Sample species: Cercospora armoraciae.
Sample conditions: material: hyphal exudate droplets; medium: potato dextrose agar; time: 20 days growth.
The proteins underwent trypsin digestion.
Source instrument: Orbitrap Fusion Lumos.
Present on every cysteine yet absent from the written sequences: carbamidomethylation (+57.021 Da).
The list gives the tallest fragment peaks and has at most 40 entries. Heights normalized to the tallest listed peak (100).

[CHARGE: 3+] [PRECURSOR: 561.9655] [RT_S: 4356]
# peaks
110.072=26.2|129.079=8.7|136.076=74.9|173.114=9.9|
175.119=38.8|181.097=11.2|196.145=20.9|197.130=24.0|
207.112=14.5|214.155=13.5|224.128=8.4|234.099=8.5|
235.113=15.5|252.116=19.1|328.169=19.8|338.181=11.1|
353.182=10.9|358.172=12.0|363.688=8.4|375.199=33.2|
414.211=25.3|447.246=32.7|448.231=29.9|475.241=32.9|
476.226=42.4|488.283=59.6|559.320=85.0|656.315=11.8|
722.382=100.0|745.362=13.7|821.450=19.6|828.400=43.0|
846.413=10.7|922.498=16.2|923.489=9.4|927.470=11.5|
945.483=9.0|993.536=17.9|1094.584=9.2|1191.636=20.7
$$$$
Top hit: QLGGHPTATVYALAER
P(correct): 0.99
Runners-up: nothing close
Modified residues: none; Formula: C74H118N22O23; Monoisotopic mass: 1682.8740 Da; Mass error: +0.4 ppm; Explained intensity: 66%; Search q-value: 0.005; Specificity: one end was not made by the enzyme
Assignments: imm(H) = 110.072 | imm(Y) = 136.076 | y1 = 175.119 | a2 = 214.155 | b4-H2O = 338.181 | y6-NH3^2 = 353.182 | y3-NH3 = 358.172 | y3 = 375.199 | b5-H2O = 475.241 | b5-NH3 = 476.226 | y4 = 488.283 | y5 = 559.320 | y6 = 722.382 | b8-NH3 = 745.362 | y7 = 821.450 | b9-NH3 = 846.413 | y8 = 922.498 | b10-NH3 = 945.483 | y9 = 993.536 | y10 = 1094.584 | y11 = 1191.636